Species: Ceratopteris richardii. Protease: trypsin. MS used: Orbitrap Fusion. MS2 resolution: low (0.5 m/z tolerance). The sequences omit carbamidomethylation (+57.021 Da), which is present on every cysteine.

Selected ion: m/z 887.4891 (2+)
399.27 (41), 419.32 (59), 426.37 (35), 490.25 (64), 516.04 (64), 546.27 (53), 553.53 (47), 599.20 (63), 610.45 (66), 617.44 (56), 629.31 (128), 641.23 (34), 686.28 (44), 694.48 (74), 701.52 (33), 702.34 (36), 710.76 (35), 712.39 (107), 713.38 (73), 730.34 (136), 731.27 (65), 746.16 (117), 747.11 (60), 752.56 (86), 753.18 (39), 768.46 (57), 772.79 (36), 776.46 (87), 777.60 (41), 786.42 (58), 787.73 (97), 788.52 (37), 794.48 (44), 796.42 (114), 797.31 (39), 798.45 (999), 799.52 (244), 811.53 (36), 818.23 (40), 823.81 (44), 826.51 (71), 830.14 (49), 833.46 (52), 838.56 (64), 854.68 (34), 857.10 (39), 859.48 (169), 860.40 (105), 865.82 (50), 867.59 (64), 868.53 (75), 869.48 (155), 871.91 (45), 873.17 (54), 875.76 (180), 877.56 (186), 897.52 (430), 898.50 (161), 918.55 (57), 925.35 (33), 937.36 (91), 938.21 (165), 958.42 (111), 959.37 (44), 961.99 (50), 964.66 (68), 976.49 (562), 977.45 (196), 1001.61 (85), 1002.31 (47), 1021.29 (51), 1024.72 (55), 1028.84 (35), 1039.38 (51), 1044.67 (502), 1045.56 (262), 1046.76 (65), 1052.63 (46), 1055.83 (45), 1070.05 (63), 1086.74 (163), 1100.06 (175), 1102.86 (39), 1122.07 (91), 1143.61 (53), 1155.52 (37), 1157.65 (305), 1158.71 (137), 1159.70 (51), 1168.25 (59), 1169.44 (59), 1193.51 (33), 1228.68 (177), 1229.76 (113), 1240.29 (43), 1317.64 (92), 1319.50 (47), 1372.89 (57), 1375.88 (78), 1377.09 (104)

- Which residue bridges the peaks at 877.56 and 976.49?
  Observed difference: 98.93. Matching residue: valine (V). Residue mass: 99.07.

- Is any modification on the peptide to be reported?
  No, none to report.

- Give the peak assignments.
  701.52 y_5
798.45 y_6 +P
897.52 y_7 +V
1044.67 y_8 +F
1157.65 y_9 +L
1228.68 y_10 +A
399.27 b_4
546.27 b_5 +F
730.34 b_7 +AL
877.56 b_8 +F
976.49 b_9 +V
599.20 b_6-H2O
712.39 b_7-H2O
859.48 b_8-H2O
958.42 b_9-H2O
702.34 a_7
731.27 b_7 isotope
799.52 y_6 isotope
860.40 b_8-H2O isotope
898.50 y_7 isotope
959.37 b_9-H2O isotope
977.45 b_9 isotope
1045.56 y_8 isotope
1158.71 y_9 isotope
1229.76 y_10 isotope

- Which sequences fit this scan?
  TPAEFALFVPWLNLR (near certain)

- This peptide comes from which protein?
  DOPA 4,5-dioxygenase (KP509_21G004800, A0A8T2S912), residues 73 to 87.

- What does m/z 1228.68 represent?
  m/z 1228.68, ion y_10, the last 10 residues (ALFVPWLNLR), charge 1+.

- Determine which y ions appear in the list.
  y5, y6, y7, y8, y9 and y10.